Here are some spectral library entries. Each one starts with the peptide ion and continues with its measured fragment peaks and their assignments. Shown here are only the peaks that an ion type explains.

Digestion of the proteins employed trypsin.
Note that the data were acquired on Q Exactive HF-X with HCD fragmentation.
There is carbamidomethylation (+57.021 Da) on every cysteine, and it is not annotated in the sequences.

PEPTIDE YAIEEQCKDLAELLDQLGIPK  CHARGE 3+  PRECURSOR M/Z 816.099
129.104 115 y1-H2O
136.078 237 Imm-Y
147.115 128 y1
207.115 194 a2
215.142 77 internal-IE-CO
226.158 92 y2-H2O
235.111 315 b2
242.154 140 internal-QL
243.136 87 internal-IE
244.169 999 y2
314.176 61 internal-AIE
348.196 75 b3
357.254 70 y3
414.204 68 internal-DQLG
414.275 117 y4
477.241 70 b4
569.253 108 b9²⁺
725.840 121 b12²⁺
770.451 262 y7
782.383 80 b13²⁺
883.536 212 y8
996.627 116 y9
1106.597 90 y19²⁺
1137.497 90 b9
1450.669 66 b12
Confidence: 0.99

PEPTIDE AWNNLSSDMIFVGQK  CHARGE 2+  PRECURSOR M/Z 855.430
120.083 37 Imm-F
129.104 83 y1-H2O
130.088 49 y1-NH3
147.115 132 y1
159.094 146 Imm-W
186.090 42 internal-GQ
201.101 77 internal-NN-CO
228.137 47 internal-NL
229.096 291 internal-NN
230.132 353 a2
258.127 620 b2
275.177 43 y2
301.134 115 internal-WN
315.169 45 y3-NH3
332.197 706 y3
342.182 164 internal-NNL
372.171 163 b3
415.179 40 internal-WNN
421.142 39 internal-SSDM
431.267 355 y4
458.221 55 a4
469.189 147 b4-NH3
486.216 189 b4
571.307 107 a5
578.337 547 y5
582.274 123 b5-NH3
599.302 252 b5
669.306 58 b6-NH3
691.425 128 y6
822.465 147 y7
937.491 135 y8
1024.525 371 y9
1093.544 47 y10-H2O
1111.559 999 y10
1224.644 226 y11
1321.653 39 y12-NH3
1338.691 155 y12
1435.702 65 y13-NH3
1452.731 156 y13
Confidence: 0.99